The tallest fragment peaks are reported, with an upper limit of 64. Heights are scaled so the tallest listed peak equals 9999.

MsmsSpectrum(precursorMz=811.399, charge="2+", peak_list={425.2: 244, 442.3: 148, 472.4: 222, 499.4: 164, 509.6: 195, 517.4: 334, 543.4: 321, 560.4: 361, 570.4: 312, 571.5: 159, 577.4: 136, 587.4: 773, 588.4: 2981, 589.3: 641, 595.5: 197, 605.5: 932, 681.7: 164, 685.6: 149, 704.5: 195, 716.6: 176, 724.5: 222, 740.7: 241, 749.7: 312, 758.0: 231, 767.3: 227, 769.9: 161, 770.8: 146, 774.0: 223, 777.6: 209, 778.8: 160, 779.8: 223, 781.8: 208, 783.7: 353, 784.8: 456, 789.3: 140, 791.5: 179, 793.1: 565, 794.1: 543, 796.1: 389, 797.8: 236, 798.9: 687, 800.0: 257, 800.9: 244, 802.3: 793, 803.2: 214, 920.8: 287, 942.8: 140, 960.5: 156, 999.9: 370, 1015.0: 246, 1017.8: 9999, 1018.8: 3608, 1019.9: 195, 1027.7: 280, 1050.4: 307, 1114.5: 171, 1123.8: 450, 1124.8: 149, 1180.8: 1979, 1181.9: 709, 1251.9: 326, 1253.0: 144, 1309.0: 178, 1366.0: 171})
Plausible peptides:
1. AANGGAYPPDLSLM[+15.9949]TK | 99%
Modifications: oxidation on M14 | Monoisotopic mass: 1620.7818 Da | Share of listed intensity explained: 63% | Cleavages seen: 6 of 15 | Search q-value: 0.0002 | Stretches of unproven order: N3-G5, P9-L11, S12-K16
Fragment matches:
| m/z | ion |
|---|---|
| 920.8 | y8 |
| 1017.8 | y9 |
| 1180.8 | y10 |
| 1251.9 | y11 |
| 740.7 | y14^2 |
| 605.5 | b7 |
| 1027.7 | b11 |
| 587.4 | b7-H2O |
| 588.4 | b7-NH3 |
| 589.3 | b7-NH3+i |
| 1018.8 | y9+i |
| 1181.9 | y10+i |
| 1253.0 | y11+i |

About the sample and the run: Origin (species): Selaginella moellendorffii. Conditions of this sample: run type: fraction series; material: green tissue; extract: native protein extract, size exclusion chromatography; fraction: SEC fraction 04. The peptides come from proteins digested with trypsin. Acquisition was done on Orbitrap Fusion Lumos. The fragment scans are low resolution (about ±0.5 m/z).